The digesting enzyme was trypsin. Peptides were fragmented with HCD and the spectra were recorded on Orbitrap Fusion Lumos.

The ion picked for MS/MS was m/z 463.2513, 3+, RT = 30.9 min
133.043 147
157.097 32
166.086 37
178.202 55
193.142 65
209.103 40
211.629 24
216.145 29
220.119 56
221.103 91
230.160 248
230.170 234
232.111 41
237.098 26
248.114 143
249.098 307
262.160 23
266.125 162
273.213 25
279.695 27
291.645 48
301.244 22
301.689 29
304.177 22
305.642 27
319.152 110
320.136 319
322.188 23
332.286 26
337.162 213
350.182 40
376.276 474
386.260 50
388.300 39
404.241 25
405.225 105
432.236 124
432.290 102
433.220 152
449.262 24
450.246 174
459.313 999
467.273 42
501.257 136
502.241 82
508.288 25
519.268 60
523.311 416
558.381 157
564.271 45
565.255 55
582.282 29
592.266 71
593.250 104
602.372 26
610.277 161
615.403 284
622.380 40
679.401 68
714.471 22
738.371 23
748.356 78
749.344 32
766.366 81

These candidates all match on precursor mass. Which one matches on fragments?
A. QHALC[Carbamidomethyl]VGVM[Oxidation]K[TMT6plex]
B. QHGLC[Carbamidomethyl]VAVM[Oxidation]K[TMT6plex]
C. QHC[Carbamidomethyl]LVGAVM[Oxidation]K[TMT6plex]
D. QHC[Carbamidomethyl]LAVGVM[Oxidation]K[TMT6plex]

It's A: QHALC[Carbamidomethyl]VGVM[Oxidation]K[TMT6plex]. Tally of matched b and y ions: 12 for A, 7 for B, 7 for C and 10 for D.

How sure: high
Peak annotations: 133.043 Imm-C(cam), 157.097 int VG, 209.103 int HA, 230.160 y2-CH4SO^2, 230.170 tag ion, 248.114 b2-H2O, 249.098 b2-NH3, 262.160 y2^2, 266.125 b2, 305.642 b5^2, 319.152 b3-H2O, 320.136 b3-NH3, 322.188 int HAL, 337.162 b3, 376.276 y1, 432.236 b4-H2O, 433.220 b8^2, 450.246 b4, 459.313 y2-CH4SO, 523.311 y2, 558.381 y3-CH4SO, 582.282 a5, 592.266 b5-H2O, 593.250 b5-NH3, 610.277 b5, 615.403 y4-CH4SO, 622.380 y3, 679.401 y4, 714.471 y5-CH4SO, 738.371 a7, 748.356 b7-H2O, 749.344 b7-NH3, 766.366 b7